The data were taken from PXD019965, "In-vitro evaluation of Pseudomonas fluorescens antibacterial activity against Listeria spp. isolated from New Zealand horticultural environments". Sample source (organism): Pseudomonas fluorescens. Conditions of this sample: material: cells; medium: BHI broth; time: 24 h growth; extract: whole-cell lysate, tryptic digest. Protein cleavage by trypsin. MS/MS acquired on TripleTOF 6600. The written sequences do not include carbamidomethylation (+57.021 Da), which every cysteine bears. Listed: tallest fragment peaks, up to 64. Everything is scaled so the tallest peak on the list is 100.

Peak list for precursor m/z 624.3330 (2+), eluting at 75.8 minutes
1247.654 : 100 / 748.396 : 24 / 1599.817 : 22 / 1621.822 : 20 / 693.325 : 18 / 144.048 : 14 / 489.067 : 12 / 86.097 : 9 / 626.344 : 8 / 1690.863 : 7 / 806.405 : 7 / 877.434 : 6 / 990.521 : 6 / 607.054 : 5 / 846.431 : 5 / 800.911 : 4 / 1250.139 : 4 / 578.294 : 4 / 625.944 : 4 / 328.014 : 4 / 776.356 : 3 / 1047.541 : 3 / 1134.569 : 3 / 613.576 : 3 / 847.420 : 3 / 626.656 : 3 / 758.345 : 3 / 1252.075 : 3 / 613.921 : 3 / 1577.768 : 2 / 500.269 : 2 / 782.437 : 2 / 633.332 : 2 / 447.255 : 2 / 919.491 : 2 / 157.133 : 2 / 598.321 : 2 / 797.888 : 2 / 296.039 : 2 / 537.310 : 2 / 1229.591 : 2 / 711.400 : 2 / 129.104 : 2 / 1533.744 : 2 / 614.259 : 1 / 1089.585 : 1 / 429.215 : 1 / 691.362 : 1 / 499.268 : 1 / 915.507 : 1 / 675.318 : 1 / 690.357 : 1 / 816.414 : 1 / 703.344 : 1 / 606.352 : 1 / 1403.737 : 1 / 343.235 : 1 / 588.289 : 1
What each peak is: 748.396 = y6+; 877.434 = y7+ +E; 990.521 = y8+ +L; 1047.541 = y9+ +G; 1134.569 = y10+ +S; 500.269 = b5+; 633.332 = y5-H2O+; 1247.654 = precursor+; 86.097 = immonium L/I
Proposed sequence: LSGLEPFTIDR
Reliability: 0.99
Calculated mass: 1246.6558 Da | Error: -3.4 ppm | Bonds covered: 5 of 10 | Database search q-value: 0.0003 | Observed mass: 1246.651 Da